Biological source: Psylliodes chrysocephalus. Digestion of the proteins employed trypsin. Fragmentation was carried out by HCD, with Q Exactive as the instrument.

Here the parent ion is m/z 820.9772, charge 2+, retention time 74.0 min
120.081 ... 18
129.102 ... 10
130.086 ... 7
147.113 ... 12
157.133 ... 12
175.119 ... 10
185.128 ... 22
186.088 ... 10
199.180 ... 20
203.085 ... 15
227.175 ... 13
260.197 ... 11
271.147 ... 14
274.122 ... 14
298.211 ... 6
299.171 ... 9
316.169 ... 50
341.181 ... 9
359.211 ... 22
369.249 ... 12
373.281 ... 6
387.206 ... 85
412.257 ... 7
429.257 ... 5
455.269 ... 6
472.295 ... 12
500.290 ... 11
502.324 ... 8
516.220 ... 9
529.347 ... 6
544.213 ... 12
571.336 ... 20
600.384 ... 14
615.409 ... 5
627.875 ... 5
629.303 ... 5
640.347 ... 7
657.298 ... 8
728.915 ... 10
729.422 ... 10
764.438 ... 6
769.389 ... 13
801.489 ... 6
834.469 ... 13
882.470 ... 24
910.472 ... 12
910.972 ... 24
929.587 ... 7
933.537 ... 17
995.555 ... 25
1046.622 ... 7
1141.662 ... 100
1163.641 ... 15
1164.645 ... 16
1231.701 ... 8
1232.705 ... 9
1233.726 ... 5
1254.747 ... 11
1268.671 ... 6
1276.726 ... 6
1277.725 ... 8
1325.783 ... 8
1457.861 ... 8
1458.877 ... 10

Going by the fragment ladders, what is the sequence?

The precursor ion (m/z 820.9772, charge 2+) has a neutral mass of 1639.940 Da.

y series read C-terminus first; origin at water plus a proton (19.018):
y1 147.113: +128.095 = K
y2 260.197: +113.084 = L/I
y3 373.281: +113.084 = L/I
y4 502.324: +129.043 = E
y5 615.409: +113.085 = L/I
y6 801.489: +186.080 = W
y7 929.587: +128.098 = K
y9 1141.662: +212.075 = a gap, perhaps D + P
y10 1254.747: +113.085 = L/I
y11 1325.783: +71.036 = A
From the last y ion to the whole peptide (MH+): 315.16 = an unread stretch

b ladder, read from the N-terminal end, beginning with a proton (1.007):
b2 185.128: +184.121 = a gap, perhaps A + L/I
b3 316.169: +131.041 = M
b4 387.206: +71.037 = A
b5 500.290: +113.084 = L/I
b? 1268.671: +768.381 = an unread stretch
Last b ion to whole peptide (MH+, less water): 354.27 = an unread stretch

The steps fix [184.121]MAL[212.075]KWLELLK, where a mass stands for residues that they leave open. Read L as L or I.

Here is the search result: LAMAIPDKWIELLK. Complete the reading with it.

Gap 184.121 -> LA (184.121)
Gap 212.075 -> PD (212.080)
Whole peptide: calculated 1639.937 Da, measured 1639.940.

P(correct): 0.99
Marked peaks: 1141.66 = y_9; 387.21 = b_4; 316.17 = b_3; 359.21 = a_4; 185.13 = b_2; 571.34 = y_9^2; 199.18 = int(LL-CO); 203.09 = int(AM); 274.12 = int(AMA); 769.39 = int(PDKWIE); 227.18 = int(LL); 147.11 = y_1; 472.30 = a_5; 157.13 = a_2; 260.20 = y_2; 1254.75 = y_10; 500.29 = b_5; 729.42 = y_12^2 M+1; 129.10 = y_1-H2O; 728.92 = y_12^2; 341.18 = int(PDK); 1325.78 = y_11; 502.32 = y_4; 929.59 = y_7; 130.09 = y_1-NH3; 640.35 = int(PDKWI); 1268.67 = b_11; 764.44 = y_13^2; 373.28 = y_3; 801.49 = y_6; 615.41 = y_5; 627.88 = y_10^2